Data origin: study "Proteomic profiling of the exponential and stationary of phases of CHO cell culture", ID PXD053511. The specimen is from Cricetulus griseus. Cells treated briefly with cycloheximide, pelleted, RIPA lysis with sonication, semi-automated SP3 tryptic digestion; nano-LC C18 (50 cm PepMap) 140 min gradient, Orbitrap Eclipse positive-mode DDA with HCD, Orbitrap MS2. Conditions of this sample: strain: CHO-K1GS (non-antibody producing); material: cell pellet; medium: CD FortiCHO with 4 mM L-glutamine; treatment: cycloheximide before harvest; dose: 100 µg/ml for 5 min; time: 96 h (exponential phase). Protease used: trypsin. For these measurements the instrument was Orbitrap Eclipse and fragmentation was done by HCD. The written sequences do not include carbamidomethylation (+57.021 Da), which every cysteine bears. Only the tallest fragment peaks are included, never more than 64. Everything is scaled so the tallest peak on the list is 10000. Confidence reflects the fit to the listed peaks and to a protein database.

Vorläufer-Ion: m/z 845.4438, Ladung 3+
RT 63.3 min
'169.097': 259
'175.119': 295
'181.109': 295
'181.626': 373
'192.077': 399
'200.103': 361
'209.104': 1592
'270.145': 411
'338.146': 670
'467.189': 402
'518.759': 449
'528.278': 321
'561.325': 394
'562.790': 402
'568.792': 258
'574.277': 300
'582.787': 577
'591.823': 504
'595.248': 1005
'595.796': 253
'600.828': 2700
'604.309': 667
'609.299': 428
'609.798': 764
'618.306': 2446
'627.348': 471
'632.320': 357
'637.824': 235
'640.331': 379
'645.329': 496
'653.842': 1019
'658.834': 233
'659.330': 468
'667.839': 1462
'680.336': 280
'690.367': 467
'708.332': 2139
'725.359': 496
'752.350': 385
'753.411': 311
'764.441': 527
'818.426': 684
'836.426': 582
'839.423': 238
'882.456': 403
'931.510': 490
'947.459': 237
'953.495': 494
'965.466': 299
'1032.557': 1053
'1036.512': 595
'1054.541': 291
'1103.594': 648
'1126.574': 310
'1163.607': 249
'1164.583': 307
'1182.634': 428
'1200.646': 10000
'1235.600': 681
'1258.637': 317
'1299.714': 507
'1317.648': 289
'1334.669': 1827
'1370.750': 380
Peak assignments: y5+ (561.325); y6+ (690.367); y7+ (818.426); y8+ (931.510); y9+ (1032.557); y10+ (1103.594); y11+ (1200.646); y11++ (600.828); y12+ (1299.714); y13+ (1370.750); y21++ (1163.607); b2+ (209.104); b3+ (338.146); b4+ (467.189); b5+ (595.248); b6+ (708.332); b7+ (836.426); b8+ (965.466); b9+ (1036.512); b9++ (518.759); b10++ (582.787); b11+ (1235.600); b11++ (618.306); b12+ (1334.669); b12++ (667.839); y11-H2O+ (1182.634); y11-H2O++ (591.823); b8-H2O+ (947.459); b10-NH3++ (574.277); b11-H2O++ (609.299); b11-NH3++ (609.798); b12-NH3+ (1317.648); b12-H2O++ (658.834); b12-NH3++ (659.330); a2+ (181.109); a6+ (680.336); PA internal (169.097); AQ internal (200.103); PAT internal (270.145); PATLQE internal (640.331)
Peptide call: AHEEQLKEAQAVPATLQELEATK (99%)
Chemical formula: C109H180N30O39 | Mass error: +2.8 ppm | Explained intensity: 80% | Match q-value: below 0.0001 | Measured neutral mass: 2533.310 Da